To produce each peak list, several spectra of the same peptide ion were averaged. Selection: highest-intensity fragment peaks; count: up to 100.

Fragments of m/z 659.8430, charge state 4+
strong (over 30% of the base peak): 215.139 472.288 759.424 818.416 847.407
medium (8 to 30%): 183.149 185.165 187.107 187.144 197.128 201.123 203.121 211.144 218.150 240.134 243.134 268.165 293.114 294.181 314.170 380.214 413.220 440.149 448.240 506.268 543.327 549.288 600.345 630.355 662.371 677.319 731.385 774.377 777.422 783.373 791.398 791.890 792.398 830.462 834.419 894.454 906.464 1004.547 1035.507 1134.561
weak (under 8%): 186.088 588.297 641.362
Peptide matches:
* IEAVC[Carbamidomethyl]HAIAAHSFSAQIAPLTTEAK, 90%
Elemental formula: C116H186N32O36S
Calculated monoisotopic mass: 2635.3428 Da
Intensity explained: 43%
Source protein: Uncharacterized protein YedJ (yedJ, P46144)
Protein's organism: Escherichia coli
Order not shown by the fragments: I1-E2, V4-I8, A9-A15, T22-E23, A24-K25
Marked peaks: 183.15 int. PL-CO; 201.12 y(2)-NH3; 211.14 int. PL; 215.14 a(2); 218.15 y(2); 243.13 b(2); 314.17 b(3); 380.21 y(7)^2; 448.24 y(4); 549.29 y(5); 662.37 y(6); 759.42 y(7); 774.38 b(15)-H2O^2; 783.37 b(15)^2; 830.46 y(8); 847.41 b(16)^2; 894.45 b(8)

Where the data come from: The sample originates from Escherichia coli. Peptides were fragmented with HCD.